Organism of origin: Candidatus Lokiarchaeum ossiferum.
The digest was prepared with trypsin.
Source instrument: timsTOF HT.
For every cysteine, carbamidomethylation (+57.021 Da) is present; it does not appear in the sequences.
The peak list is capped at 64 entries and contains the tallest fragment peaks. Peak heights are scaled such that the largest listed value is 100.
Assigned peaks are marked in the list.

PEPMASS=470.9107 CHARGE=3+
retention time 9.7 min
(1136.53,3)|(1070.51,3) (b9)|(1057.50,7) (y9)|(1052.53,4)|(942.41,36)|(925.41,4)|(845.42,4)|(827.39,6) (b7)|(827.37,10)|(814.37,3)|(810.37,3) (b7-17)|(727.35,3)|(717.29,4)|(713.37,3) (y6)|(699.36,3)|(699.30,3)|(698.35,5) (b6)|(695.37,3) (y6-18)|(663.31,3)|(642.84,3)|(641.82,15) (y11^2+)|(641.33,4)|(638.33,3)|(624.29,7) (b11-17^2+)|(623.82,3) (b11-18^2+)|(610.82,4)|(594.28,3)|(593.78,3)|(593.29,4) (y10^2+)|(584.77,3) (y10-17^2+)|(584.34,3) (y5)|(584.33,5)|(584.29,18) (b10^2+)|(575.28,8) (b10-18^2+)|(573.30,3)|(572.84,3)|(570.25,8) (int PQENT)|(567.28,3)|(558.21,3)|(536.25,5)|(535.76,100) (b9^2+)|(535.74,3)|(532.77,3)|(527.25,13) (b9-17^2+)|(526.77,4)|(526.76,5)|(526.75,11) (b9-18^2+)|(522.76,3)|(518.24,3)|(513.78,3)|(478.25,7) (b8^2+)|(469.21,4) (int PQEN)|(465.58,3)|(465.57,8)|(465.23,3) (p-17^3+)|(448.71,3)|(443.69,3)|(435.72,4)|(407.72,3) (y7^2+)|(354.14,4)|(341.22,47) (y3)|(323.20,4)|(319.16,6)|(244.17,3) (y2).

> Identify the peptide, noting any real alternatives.
KPQENTEKDPPK
Assignment confidence: 99%